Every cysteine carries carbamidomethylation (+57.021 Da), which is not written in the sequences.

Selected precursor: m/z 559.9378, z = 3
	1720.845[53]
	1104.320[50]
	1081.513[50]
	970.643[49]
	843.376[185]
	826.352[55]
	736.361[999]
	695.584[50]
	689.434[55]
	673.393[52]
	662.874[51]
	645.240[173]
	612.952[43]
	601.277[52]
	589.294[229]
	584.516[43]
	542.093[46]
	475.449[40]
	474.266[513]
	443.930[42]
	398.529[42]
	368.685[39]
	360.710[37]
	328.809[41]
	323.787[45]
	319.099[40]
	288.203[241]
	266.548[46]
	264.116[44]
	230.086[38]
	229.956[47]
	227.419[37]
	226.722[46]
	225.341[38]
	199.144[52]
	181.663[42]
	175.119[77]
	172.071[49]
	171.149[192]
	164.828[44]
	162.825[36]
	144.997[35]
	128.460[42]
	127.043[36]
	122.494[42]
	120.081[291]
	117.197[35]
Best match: VVNCQGNAVFDGELR
ID confidence: 0.99
Formula: C70H112N22O24S | Explained intensity: 65%
What each peak is:
mz,ion
120.081,imm F
171.149,a2
172.071,internal GN
175.119,y1
199.144,b2
288.203,y2
368.685,y6^2
474.266,y4
589.294,y5
601.277,b5
736.361,y6
826.352,b8-NH3
843.376,b8

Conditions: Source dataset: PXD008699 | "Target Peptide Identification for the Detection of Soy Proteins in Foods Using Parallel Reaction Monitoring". Sample organism: Glycine max. Experimental condition: material: seed (soy ingredient); extract: Tris-HCl urea DTT PVPP buffer, tryptic digest. Proteins were proteolysed with trypsin. Instrument used: Q Exactive. Fragmentation used: HCD.